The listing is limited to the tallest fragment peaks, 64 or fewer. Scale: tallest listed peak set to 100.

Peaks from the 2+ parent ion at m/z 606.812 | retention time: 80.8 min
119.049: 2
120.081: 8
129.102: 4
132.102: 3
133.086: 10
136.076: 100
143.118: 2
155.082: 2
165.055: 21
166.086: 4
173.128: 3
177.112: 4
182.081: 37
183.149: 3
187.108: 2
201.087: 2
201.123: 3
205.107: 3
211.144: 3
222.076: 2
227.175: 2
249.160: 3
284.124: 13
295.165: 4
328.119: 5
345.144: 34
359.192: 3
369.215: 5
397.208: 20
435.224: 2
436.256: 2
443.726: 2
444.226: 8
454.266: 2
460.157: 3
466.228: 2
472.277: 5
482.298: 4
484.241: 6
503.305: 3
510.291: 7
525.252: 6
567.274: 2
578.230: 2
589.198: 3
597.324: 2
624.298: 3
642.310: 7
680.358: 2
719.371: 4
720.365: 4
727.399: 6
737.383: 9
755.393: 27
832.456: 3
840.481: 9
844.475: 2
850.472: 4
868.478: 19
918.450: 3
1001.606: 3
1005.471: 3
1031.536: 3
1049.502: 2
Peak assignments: immonium Y (136.076), internal IS-28 (173.128), y1 (182.081), a2 (183.149), internal IS (201.123), b2 (211.144), internal PAD (284.124), y2 (345.144), internal ISTG (359.192), a4 (369.215), b4 (397.208), internal TGIY (435.224), a5 (482.298), internal PADIS (484.241), b5 (510.291), b6 (597.324), b7-18 (680.358), a8 (727.399), b8-18 (737.383), b8 (755.393), a9 (840.481), b9-18 (850.472), b9 (868.478), b10 (1031.536)
Best match: LPADISTGIYY, 99%
Modifications: none; Elemental formula: C57H85N11O18; Calculated mass: 1211.6074 Da; Explained intensity: 68%; Cleavages seen: 7 of 10; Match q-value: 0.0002; Protein's organism: Homo sapiens

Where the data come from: Taxon: Homo sapiens. Conditions of this sample: extract: HLA-I bound peptides (immunoprecipitation). Peptides analyzed as is, no protease digest. Spectra from Orbitrap Fusion Lumos, fragmentation method HCD.